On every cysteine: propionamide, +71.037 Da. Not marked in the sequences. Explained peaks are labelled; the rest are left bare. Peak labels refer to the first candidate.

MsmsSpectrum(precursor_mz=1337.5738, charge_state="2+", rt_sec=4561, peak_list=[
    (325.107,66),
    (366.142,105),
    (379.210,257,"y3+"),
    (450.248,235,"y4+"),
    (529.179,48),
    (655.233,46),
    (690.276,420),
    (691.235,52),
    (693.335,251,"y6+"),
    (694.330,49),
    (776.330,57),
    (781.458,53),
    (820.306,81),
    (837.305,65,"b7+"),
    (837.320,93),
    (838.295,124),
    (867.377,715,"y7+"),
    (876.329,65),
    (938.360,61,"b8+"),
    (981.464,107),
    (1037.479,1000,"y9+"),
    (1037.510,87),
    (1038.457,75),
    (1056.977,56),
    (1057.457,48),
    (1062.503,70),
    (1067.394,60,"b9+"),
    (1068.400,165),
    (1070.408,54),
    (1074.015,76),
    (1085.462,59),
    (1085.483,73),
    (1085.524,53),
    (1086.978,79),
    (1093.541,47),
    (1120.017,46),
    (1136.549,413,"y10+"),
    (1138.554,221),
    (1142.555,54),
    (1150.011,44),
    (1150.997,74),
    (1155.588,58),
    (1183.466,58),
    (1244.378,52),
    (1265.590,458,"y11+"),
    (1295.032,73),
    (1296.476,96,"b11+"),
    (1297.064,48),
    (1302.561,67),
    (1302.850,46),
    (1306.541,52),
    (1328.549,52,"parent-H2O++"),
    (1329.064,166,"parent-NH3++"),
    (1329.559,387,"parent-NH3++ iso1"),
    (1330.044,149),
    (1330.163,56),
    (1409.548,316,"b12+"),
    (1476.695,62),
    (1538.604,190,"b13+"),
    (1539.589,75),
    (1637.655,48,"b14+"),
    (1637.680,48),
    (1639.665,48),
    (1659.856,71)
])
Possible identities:
* (fo)-ESFEGQMTEDNIEVGICNEAGFR: about even, 60%
* ES(fo)FEGQMTEDNIEVGICNEAGFR: less likely, 10%
The peaks do not settle the modification site.

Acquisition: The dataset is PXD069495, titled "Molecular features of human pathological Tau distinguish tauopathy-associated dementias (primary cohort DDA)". Source species: Homo sapiens. Experimental condition: material: cerebral cortex; clinical group: chronic traumatic encephalopathy; extract: sarkosyl-insoluble fraction. Protease: trypsin. Source instrument: timsTOF Pro.